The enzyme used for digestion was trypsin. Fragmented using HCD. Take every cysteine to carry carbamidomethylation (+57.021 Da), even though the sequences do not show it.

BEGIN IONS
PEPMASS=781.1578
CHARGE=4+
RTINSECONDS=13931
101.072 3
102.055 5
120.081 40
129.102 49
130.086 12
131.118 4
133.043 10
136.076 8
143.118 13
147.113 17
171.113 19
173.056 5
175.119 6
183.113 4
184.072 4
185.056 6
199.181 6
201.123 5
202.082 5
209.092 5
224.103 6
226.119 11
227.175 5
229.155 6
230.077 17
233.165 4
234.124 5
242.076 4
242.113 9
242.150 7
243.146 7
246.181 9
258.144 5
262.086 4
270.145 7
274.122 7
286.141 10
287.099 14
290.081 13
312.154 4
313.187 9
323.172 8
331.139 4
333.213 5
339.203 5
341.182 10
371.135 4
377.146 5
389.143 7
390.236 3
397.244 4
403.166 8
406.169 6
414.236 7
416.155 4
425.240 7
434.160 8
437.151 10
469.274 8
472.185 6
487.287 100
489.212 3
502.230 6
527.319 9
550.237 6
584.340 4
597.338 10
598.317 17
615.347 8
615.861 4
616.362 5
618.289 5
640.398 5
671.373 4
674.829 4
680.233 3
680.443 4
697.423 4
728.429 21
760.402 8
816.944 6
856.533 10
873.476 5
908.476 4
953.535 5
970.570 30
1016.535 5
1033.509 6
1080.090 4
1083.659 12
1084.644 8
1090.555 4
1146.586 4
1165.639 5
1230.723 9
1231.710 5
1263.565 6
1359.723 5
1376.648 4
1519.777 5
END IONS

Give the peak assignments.
147.113 = y1, 246.181 = y2, 333.213 = y3, 390.236 = y4, 487.287 = y5, 615.347 = y6, 728.429 = y7, 856.533 = y8, 970.570 = y9, 1083.659 = y10, 1230.723 = y11, 615.861 = y11^2, 1519.777 = y13, 760.402 = y13^2, 816.944 = y14^2, 873.476 = y15^2, 1080.090 = y19^2, 171.113 = b2, 286.141 = b3, 1263.565 = b12, 1376.648 = b13, 129.102 = y1-H2O, 130.086 = y1-NH3, 229.155 = y2-NH3, 469.274 = y5-H2O, 597.338 = y6-H2O, 598.317 = y6-NH3, 953.535 = y9-NH3, 671.373 = y12-H2O^2, 143.118 = a2, 258.144 = a3, 173.056 = GN(+0.98) internal, 199.181 = II-CO internal, 202.082 = N(+0.98)N-CO internal, 224.103 = PGS-H2O internal, 226.119 = QP internal, 227.175 = II internal, 230.077 = N(+0.98)N internal, 242.113 = PGS internal, 242.150 = LQ internal, 243.146 = NK internal, 262.086 = CE-CO internal, 274.122 = LC internal, 287.099 = GN(+0.98)N internal, 290.081 = CE internal, 339.203 = LQP internal, 341.182 = PGSV internal, 377.146 = N(+0.98)NF internal, 403.166 = LCE internal, 414.236 = DGLK internal, 437.151 = CEF internal, 101.072 = imm. Q, 102.055 = imm. E, 120.081 = imm. F, 133.043 = imm. C(cam), 616.362 = y11^2 13C

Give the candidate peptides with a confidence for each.
1. IGN(+0.98)NFMDGLKDGIILCEFINKLQPGSVK [probable, 85%]
2. IGNN(+0.98)FMDGLKDGIILCEFINKLQPGSVK [outside chance, 15%]

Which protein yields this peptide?
Calponin-1 (CNN1, P51911), residues 46 to 73.

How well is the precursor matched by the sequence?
+1.1 ppm, based on a calculated m/z of 781.1570.